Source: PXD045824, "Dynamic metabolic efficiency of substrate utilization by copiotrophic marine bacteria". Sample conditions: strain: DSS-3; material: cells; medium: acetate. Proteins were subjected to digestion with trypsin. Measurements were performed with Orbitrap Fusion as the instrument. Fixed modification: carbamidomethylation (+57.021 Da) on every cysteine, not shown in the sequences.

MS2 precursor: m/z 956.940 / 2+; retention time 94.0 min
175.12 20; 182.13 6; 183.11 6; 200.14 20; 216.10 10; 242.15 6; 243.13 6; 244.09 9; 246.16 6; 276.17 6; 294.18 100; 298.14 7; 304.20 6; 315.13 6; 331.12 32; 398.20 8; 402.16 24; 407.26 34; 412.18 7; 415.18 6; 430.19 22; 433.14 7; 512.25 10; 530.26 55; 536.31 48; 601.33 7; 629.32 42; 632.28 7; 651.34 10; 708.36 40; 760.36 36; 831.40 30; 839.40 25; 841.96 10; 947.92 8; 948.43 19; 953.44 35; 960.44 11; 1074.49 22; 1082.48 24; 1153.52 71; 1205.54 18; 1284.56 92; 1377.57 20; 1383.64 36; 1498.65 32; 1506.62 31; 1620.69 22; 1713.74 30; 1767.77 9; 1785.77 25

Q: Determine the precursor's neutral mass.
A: The m/z less the proton mass (1.00728), all multiplied by 2, is 1911.865 Da.

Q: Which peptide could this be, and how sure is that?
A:
* KASQDVMAENMGDELFK (prob. 99%)

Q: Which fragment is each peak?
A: 182.13: b2-18 | 183.11: b2-17 | 200.14: b2 | 216.10: int. SQ | 243.13: int. EL | 244.09: int. QD | 276.17: y2-18 | 294.18: y2 | 315.13: int. AEN | 331.12: int. SQD | 398.20: b4-17 | 402.16: int. ASQD | 407.26: y3 | 415.18: int. GDEL | 430.19: int. SQDV | 433.14: int. MGDE | 512.25: b5-18 | 530.26: b5 | 536.31: y4 | 601.33: a6 | 629.32: b6 | 651.34: y5 | 708.36: y6 | 760.36: b7 | 831.40: b8 | 839.40: y7 | 947.92: prec-18(2+) | 948.43: prec-17(2+) | 953.44: y8 | 960.44: b9 | 1074.49: b10 | 1082.48: y9 | 1153.52: y10 | 1205.54: b11 | 1284.56: y11 | 1377.57: b13 | 1383.64: y12 | 1498.65: y13 | 1506.62: b14 | 1713.74: y15 | 1767.77: y16-17

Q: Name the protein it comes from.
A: Bacterial extracellular solute-binding protein, family 7 (SPO2573, Q5LQB9, Ruegeria pomeroyi), residues 312 to 328.

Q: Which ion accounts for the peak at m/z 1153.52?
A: m/z: 1153.52 | Ion: y10 | Description: the last 10 residues (AENMGDELFK), charge 1+

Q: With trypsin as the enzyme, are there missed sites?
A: Total missed: 1 (after K1).

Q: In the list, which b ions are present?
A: b2, b5, b6, b7, b8, b9, b10, b11, b13 and b14.